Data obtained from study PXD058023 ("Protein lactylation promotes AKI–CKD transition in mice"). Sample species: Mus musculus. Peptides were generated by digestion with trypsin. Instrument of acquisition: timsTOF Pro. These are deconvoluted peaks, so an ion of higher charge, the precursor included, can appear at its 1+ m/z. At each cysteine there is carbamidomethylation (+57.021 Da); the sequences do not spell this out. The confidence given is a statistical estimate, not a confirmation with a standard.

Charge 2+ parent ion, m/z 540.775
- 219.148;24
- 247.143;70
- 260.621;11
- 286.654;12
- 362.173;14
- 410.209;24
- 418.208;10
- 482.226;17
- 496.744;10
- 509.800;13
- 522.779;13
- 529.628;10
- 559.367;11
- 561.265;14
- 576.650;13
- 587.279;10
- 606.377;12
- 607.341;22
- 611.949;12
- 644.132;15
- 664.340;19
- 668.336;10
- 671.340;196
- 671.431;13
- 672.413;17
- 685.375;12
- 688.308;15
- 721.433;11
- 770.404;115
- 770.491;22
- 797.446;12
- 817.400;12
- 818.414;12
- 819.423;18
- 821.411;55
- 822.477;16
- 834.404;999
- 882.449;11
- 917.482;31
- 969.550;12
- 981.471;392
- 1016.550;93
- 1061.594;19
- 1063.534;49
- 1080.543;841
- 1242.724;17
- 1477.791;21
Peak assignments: 671.340 y4, 834.404 y5, 981.471 y6, 247.143 b2, 410.209 b3, 362.173 y2-18, 607.341 y4-64, 770.404 y5-64, 219.148 a2, 1080.543 p
Proposed sequence: VFYYKM(+15.99)K(+86.04) [75%] / VFYYK(+86.04)M(+15.99)K [15%]
Localization is not certain.
Protein match: 14-3-3 protein epsilon (Ywhae, P62259); Protein positions: 119-125; Observed mass: 1079.535 Da